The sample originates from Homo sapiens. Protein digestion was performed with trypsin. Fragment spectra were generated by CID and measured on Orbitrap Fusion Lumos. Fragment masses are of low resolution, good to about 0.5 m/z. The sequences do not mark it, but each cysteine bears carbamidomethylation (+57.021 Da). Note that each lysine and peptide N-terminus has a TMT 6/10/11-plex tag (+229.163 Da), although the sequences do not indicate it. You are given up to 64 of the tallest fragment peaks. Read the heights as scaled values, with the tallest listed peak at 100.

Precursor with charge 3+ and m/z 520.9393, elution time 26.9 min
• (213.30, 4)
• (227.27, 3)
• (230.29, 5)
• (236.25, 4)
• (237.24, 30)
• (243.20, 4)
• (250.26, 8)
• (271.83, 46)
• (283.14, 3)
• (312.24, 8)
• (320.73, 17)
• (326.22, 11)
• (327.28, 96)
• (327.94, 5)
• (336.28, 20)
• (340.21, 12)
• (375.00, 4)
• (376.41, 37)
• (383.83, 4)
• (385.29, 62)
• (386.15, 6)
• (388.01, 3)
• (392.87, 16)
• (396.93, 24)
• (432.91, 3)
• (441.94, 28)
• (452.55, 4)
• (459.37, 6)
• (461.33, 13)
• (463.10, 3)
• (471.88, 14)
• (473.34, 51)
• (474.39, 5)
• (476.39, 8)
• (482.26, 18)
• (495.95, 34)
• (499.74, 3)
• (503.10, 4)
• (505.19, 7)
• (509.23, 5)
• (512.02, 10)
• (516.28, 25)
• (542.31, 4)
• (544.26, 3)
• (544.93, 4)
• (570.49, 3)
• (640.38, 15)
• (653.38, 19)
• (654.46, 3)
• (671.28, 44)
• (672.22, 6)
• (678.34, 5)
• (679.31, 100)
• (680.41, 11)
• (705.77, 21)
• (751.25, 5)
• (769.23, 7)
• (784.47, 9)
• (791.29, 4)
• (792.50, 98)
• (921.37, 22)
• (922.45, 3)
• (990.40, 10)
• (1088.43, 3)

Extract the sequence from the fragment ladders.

With a charge of 3+, the precursor at m/z 520.9393 amounts to 1559.796 Da as a neutral molecule.

y series from the C-terminal end, starting value H2O + H+ (19.018):
y1 376.41: +357.39 = K(+229.16)
y2 473.34: +96.93 = P
y? 640.38: +167.04 = residues left unassigned
What remains between the final y ion and the whole peptide (MH+)? 920.42 = residues left unassigned

b series, N-terminal end first, starting from the mass of a proton (1.007):
b2 459.37: +458.36 = a gap that may be D + N, or Q + T, after taking off the terminal +229.16 (this step gives no order)
b3 516.28: +56.91 = G
b4 679.31: +163.03 = Y
b5 792.50: +113.19 = L/I
b6 921.37: +128.87 = E
b? 1088.43: +167.06 = residues left unassigned
From the last b ion to the whole peptide (MH+, less water): 454.36 = a gap that may be K(+229.16) + P (this step gives no order)

Result: [458.36 Da]GYLE[167.06 Da]PK, incomplete where a mass is shown. Leu and Ile weigh the same, so both are written L.

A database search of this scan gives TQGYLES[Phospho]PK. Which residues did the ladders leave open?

Gap 458.36 -> [TMT6plex]-TQ (458.269)
Gap 167.06 -> S[Phospho] (166.998)
Whole peptide: calculated 1559.800 Da, measured 1559.796.

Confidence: very strong, 99%
Fragment ions:
mz,ion
376.41,y(1)
473.34,y(2)
237.24,y(2)^2
640.38,y(3)
320.73,y(3)^2
385.29,y(4)^2
441.94,y(5)^2
459.37,b(2)
516.28,b(3)
679.31,b(4)
340.21,b(4)^2
792.50,b(5)
396.93,b(5)^2
921.37,b(6)
461.33,b(6)^2
1088.43,b(7)
542.31,y(3)-98
271.83,y(3)-98^2
336.28,y(4)-98^2
784.47,y(5)-98
392.87,y(5)-98^2
495.95,b(7)-98^2
544.26,b(8)-98^2
680.41,b(4)+i
922.45,b(6)+i